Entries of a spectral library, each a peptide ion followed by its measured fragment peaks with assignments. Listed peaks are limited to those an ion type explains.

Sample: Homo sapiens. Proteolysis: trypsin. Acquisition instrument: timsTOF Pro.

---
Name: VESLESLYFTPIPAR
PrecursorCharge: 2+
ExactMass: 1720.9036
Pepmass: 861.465
ms2:
  298.140: 11  # b3-H2O
  316.153: 8  # b3
  330.164: 11  # int(ESL)
  343.209: 44  # y3
  401.242: 5  # a4
  411.227: 15  # b4-H2O
  429.232: 5  # b4
  459.209: 14  # int(ESLE)
  530.282: 13  # a5
  540.272: 5  # b5-H2O
  553.347: 100  # y5
  558.280: 18  # b5
  627.299: 23  # b6-H2O
  645.310: 20  # b6
  654.394: 75  # y6
  730.398: 8  # a7
  738.399: 5  # y13-H2O²⁺
  740.376: 27  # b7-H2O
  758.395: 9  # b7
  801.462: 91  # y7
  893.466: 6  # a8
  903.449: 18  # b8-H2O
  921.459: 15  # b8
  964.521: 90  # y8
  1068.519: 4  # b9
  1077.608: 32  # y9
  1151.562: 8  # b10-H2O
  1164.643: 62  # y10
  1169.576: 6  # b10
  1293.688: 25  # y11
  1379.703: 4  # b12
  1406.764: 5  # y12
  1493.795: 16  # y13
Chance of being right: 0.99

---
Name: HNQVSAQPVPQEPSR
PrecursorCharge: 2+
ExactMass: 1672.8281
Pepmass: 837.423
ms2:
  252.113: 1  # b2
  362.158: 2  # b3-H2O
  380.172: 1  # b3
  479.239: 2  # b4
  696.337: 3  # y6-NH3
  713.353: 7  # y6
  765.370: 4  # b7
  909.478: 8  # y8
  961.486: 5  # b9
  1108.575: 1  # y10
  1195.603: 2  # y11
  1422.730: 1  # y13
  1536.782: 2  # y14
  1673.836: 100  # prec
Chance of being right: 0.99

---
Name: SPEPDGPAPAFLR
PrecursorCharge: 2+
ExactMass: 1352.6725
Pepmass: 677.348
ms2:
  296.127: 2  # b3-H2O
  314.136: 8  # b3
  386.229: 2  # y7²⁺
  414.740: 1  # y8²⁺
  435.272: 2  # y3
  438.199: 2  # int(PDGPA)
  506.309: 3  # y4
  511.777: 5  # y10-H2O²⁺
  526.218: 2  # b5
  576.304: 2  # y11-H2O²⁺
  583.234: 4  # b6
  585.304: 2  # y11²⁺
  586.336: 2  # y5-NH3
  603.363: 32  # y5
  624.827: 2  # y12-H2O²⁺
  668.342: 2  # prec-H2O²⁺
  674.403: 4  # y6
  751.330: 2  # b8
  771.453: 20  # y7
  811.445: 3  # y8-NH3
  828.473: 29  # y8
  925.490: 2  # y9-H2O
  943.499: 12  # y9
  1022.538: 1  # y10-H2O
  1040.553: 100  # y10
  1151.587: 4  # y11-H2O
  1169.593: 13  # y11
  1266.650: 10  # y12
  1353.684: 65  # prec
Chance of being right: 0.99

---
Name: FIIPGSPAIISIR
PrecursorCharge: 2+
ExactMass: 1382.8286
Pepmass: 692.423
ms2:
  233.166: 8  # a2
  261.162: 7  # b2
  385.250: 1  # y7²⁺
  488.319: 1  # y4
  601.404: 3  # y5
  672.441: 3  # y6
  769.493: 19  # y7
  838.519: 3  # y8-H2O
  856.523: 6  # y8
  992.589: 5  # y10-H2O
  1010.598: 100  # y10
  1105.670: 2  # y11-H2O
  1123.682: 15  # y11
Chance of being right: 0.99